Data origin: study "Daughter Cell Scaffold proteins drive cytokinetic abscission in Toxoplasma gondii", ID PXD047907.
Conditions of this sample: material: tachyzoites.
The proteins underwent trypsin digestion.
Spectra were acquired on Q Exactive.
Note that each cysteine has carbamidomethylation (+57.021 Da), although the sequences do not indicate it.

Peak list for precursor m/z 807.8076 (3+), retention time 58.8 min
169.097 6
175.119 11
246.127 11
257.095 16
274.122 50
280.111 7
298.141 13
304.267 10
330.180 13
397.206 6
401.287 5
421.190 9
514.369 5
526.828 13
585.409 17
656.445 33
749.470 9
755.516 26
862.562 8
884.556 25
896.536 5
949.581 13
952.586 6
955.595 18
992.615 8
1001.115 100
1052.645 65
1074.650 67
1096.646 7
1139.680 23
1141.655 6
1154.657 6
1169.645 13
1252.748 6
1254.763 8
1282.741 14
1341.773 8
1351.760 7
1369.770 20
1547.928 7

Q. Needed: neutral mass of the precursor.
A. The m/z less the proton mass (1.00728), all multiplied by 3, is 2420.401 Da.

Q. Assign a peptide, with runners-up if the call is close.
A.
  LCFPTVRPVVLSPAEVAALLLR 0.99

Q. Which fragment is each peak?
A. 169.097 = internal-PA, 175.119 = y1, 246.127 = a2, 274.122 = b2, 298.141 = internal-PAE, 397.206 = internal-PAEV, 401.287 = y3, 421.190 = b3, 514.369 = y4, 526.828 = y10^2, 585.409 = y5, 656.445 = y6, 755.516 = y7, 884.556 = y8, 952.586 = y18^2, 955.595 = y9, 1001.115 = y19^2, 1052.645 = y10, 1074.650 = y20^2, 1139.680 = y11, 1141.655 = a10, 1154.657 = y21^2, 1169.645 = b10, 1252.748 = y12, 1282.741 = b11, 1341.773 = a12, 1351.760 = b12-18, 1369.770 = b12

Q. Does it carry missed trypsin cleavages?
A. No.

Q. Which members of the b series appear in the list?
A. b2, b3, b10, b11 and b12.

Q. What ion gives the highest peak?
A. The peak at m/z 1001.115 is y19^2: the last 19 residues (PTVRPVVLSPAEVAALLLR), charge 2+.

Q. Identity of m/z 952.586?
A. m/z: 952.586 | Ion: y18^2 | Description: the last 18 residues (TVRPVVLSPAEVAALLLR), charge 2+